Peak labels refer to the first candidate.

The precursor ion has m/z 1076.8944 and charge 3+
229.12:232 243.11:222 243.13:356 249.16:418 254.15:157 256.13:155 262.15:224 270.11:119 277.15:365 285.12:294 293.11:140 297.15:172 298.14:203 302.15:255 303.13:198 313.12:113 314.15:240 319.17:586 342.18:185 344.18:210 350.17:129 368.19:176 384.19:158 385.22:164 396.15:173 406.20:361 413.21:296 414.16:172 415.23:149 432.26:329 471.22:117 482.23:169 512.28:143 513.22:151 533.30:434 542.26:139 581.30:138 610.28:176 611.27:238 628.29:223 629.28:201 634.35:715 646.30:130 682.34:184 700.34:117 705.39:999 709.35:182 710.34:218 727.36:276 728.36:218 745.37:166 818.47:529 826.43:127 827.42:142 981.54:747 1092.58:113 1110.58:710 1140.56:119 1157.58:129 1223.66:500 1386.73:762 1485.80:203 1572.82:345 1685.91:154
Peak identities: 262.15 -> y2 +SR, 319.17 -> y3 +G, 432.26 -> y4 +L, 533.30 -> y5 +T, 634.35 -> y6 +T, 705.39 -> y7 +A, 818.47 -> y8 +L, 981.54 -> y9 +Y, 1110.58 -> y10 +E, 1223.66 -> y11 +L, 1386.73 -> y12 +Y, 1485.80 -> y13 +V, 1572.82 -> y14 +S, 1685.91 -> y15 +L, 344.18 -> b3 +TLE, 646.30 -> b6 +SNT, 745.37 -> b7 +V, 1157.58 -> b13, 302.15 -> y3-NH3, 415.23 -> y4-NH3, 1092.58 -> y10-H2O, 628.29 -> b6-H2O, 629.28 -> b6-NH3, 727.36 -> b7-H2O, 728.36 -> b7-NH3, 826.43 -> b8-H2O, 827.42 -> b8-NH3, 1140.56 -> b13-NH3, 229.12 -> int VE, 243.11 -> int AGGG, 243.13 -> int LE, 249.16 -> int YL-CO, 277.15 -> int YL, 285.12 -> int SNT-H2O, 293.11 -> int EY, 303.13 -> int SNT, 350.17 -> int SVY, 406.20 -> int YLE
Proposed sequence: TLESNTVVAGGGAVESALSVYLEYLATTLGSR
Conf.: confident, 99%
Chemical formula: C141H230N36O50
Precursor mass error: +1.6 ppm
Share of listed intensity explained: 74%
Backbone bonds with an ion: 18 of 31
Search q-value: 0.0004
Order not shown by the fragments: T1-E3, S4-T6, V8-A13, V14-A17, S31-R32

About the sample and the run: Digestion enzyme: trypsin. Fragment ions were generated by HCD.